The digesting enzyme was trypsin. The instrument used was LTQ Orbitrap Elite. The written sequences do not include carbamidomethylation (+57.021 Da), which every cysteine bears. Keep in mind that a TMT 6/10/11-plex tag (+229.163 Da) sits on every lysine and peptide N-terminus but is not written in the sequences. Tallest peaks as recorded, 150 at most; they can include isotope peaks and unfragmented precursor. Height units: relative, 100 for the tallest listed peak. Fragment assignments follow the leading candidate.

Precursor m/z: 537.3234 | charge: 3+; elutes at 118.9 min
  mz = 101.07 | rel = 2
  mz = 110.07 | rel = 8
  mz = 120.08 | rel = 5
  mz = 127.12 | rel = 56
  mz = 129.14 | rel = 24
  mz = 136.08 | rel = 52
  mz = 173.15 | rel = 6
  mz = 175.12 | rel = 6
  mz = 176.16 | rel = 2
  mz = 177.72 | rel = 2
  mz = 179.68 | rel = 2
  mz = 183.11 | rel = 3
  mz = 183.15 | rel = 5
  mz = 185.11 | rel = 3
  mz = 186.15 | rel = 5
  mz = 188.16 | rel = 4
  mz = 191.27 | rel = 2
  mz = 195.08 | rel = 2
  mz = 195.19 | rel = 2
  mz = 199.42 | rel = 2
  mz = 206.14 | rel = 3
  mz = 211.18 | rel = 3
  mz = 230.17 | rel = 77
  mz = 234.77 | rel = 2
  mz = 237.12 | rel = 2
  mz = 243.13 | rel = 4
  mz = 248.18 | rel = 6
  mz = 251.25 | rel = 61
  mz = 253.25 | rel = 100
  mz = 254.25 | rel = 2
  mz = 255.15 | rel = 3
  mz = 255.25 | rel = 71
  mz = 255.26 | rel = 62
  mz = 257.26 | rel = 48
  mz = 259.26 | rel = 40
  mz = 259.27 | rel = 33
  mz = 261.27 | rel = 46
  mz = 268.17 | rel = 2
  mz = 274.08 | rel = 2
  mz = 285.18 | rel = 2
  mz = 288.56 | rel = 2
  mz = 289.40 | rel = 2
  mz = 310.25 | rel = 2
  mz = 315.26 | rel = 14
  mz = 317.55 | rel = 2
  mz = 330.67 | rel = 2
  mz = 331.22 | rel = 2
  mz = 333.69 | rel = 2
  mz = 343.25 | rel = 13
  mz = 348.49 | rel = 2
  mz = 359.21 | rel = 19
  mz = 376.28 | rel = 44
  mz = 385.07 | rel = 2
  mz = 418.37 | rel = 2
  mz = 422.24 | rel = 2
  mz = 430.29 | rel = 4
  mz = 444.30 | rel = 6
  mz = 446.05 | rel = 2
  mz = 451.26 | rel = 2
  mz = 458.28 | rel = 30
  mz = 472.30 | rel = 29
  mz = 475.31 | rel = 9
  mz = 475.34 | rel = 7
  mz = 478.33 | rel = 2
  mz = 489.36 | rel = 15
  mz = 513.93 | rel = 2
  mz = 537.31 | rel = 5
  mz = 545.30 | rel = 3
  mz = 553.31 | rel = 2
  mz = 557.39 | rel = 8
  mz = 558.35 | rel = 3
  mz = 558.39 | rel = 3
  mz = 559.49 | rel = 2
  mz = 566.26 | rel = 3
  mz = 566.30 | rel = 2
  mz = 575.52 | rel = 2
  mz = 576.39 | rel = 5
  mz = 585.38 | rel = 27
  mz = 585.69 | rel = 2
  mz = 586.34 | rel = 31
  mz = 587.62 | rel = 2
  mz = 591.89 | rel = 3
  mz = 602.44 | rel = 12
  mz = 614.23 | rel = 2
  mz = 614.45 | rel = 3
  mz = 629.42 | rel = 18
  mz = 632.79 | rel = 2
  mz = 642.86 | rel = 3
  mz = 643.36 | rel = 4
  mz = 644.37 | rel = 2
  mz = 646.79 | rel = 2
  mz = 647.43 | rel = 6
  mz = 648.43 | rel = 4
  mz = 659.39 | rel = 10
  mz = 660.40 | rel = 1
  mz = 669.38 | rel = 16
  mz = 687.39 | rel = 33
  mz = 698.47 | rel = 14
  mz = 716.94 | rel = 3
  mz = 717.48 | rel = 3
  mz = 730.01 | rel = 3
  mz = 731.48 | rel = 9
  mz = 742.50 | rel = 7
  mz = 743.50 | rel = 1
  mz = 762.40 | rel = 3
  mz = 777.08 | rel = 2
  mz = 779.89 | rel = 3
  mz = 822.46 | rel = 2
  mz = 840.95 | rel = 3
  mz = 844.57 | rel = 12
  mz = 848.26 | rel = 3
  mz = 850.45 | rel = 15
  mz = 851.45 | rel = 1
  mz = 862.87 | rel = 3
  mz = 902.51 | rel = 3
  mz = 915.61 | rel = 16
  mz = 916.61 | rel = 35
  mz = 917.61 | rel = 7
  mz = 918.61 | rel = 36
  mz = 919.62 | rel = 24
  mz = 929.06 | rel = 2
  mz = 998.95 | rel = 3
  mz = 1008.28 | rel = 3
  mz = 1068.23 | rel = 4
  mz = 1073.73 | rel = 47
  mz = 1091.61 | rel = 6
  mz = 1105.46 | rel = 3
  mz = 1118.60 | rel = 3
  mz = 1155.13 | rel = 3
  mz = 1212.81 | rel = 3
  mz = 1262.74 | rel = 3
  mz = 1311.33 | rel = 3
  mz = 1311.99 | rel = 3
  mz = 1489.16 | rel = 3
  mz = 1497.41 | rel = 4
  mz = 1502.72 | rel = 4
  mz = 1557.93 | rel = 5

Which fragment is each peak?
376.28 y1 +K, 475.34 y2 +V, 576.39 y3 +T, 647.43 y4 +A, 359.21 b1 +E, 458.28 b2 +V, 586.34 b3 +Q, 687.39 b4 +T, 850.45 b5 +Y, 558.39 y3-H2O, 629.42 y4-H2O, 742.50 y5-H2O, 669.38 b4-H2O, 1118.60 b8-NH3, 331.22 a1, 430.29 a2, 558.35 a3, 659.39 a4, 822.46 a5, 101.07 Imm-Q, 136.08 Imm-Y, 230.17 whole tag, 127.12 reporter ion, 129.14 reporter ion, 648.43 y4 M+1, 660.40 a4 M+1, 743.50 y5-H2O M+1, 851.45 b5 M+1

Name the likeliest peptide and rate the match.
{"EVQTYLATVK": 0.99}

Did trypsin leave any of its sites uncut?
The peptide contains none.

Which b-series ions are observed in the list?
b1, b2, b3, b4 and b5.

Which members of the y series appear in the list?
y1, y2, y3 and y4.